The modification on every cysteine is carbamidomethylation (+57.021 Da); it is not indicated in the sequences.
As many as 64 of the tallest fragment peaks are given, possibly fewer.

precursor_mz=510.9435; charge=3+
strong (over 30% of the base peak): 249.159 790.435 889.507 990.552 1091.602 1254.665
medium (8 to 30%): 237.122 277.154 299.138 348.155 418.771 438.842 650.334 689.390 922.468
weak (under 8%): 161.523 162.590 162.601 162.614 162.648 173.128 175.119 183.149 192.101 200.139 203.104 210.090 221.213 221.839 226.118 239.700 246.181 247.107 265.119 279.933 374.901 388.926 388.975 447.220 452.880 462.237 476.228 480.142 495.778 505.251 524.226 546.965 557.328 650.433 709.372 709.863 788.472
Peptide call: LYYTTVTASREVK 0.99
Modified residues: none | Monoisotopic mass: 1529.8090 Da | Precursor mass error: -0.2 ppm | Intensity explained: 69% | Backbone bonds with an ion: 8 of 12 | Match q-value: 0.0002 | Measured neutral mass: 1529.809 Da
Assigned peaks: 246.181 is y2, 689.390 is y6, 790.435 is y7, 889.507 is y8, 990.552 is y9, 495.778 is y9++, 1091.602 is y10, 1254.665 is y11, 709.372 is y12++, 277.154 is b2, 249.159 is a2, 203.104 is int(TT), 237.122 is int(YT-CO), 247.107 is int(YT-H2O), 265.119 is int(YT)

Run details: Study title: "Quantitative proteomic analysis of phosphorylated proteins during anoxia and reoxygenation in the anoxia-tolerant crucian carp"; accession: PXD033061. Sample from Carassius carassius. Recorded for this sample: material: brain; extract: phosphopeptides (TiO2 enrichment). Proteolysis: trypsin. Measurements were performed with Q Exactive as the instrument.